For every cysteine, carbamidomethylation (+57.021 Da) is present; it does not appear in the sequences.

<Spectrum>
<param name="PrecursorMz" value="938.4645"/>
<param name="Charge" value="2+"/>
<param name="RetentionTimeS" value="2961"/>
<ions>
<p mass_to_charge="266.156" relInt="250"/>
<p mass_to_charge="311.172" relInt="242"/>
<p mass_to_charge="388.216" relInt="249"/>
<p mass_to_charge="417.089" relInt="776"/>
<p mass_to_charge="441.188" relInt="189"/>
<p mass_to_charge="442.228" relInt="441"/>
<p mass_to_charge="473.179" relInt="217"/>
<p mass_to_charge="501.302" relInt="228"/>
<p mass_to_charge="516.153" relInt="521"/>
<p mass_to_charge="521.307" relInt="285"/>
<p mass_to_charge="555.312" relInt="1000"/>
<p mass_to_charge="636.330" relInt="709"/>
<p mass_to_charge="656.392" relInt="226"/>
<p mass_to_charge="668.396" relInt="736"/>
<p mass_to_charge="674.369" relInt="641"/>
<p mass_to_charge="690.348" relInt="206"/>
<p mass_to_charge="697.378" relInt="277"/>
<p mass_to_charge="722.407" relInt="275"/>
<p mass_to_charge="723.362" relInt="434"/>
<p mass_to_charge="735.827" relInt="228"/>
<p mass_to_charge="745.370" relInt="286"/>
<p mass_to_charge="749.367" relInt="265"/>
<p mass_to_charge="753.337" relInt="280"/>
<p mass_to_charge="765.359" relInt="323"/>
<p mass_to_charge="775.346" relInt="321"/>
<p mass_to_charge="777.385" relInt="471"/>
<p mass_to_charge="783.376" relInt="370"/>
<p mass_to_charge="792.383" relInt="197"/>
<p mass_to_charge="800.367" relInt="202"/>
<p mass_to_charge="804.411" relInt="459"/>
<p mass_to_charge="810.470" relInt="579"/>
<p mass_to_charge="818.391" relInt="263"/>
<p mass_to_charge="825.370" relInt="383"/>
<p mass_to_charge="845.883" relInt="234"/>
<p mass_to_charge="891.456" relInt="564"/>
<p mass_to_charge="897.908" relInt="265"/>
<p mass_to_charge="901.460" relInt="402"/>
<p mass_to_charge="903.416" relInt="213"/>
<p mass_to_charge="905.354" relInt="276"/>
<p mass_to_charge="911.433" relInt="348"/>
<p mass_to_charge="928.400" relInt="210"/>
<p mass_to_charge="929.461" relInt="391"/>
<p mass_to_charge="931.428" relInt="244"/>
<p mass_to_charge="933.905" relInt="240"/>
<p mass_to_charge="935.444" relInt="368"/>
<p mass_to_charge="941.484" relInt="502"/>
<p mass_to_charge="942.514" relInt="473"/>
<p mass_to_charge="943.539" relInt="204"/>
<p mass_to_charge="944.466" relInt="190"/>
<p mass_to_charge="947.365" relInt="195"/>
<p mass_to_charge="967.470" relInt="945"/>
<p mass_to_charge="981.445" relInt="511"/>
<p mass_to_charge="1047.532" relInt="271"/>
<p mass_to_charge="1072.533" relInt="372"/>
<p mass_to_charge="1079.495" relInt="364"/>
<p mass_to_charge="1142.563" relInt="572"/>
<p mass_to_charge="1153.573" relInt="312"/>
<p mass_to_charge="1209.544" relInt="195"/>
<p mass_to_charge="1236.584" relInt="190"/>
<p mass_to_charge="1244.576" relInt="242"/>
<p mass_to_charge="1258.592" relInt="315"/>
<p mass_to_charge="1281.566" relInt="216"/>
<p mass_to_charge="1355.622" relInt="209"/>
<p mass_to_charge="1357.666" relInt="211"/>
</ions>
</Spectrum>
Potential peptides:
  (+26.02)-LGNPLDSSVYGGEEVVSK | 40%
  other | 60%
Peak annotations: b3 at 311.172, b5 at 521.307, b6 at 636.330, b7 at 723.362, y15^2+ at 783.376, b8-18 at 792.383, y8 at 804.411, b9-18 at 891.456, p-18^2+ at 929.461, y9 at 967.470, b10 at 1072.533, y11 at 1153.573, y13 at 1355.622

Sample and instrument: In terms of species, the sample is from Arabidopsis thaliana. Sample details: extract: IgG bead affinity purification, in-gel tryptic digest. For digestion, trypsin was used. Which instrument? maXis.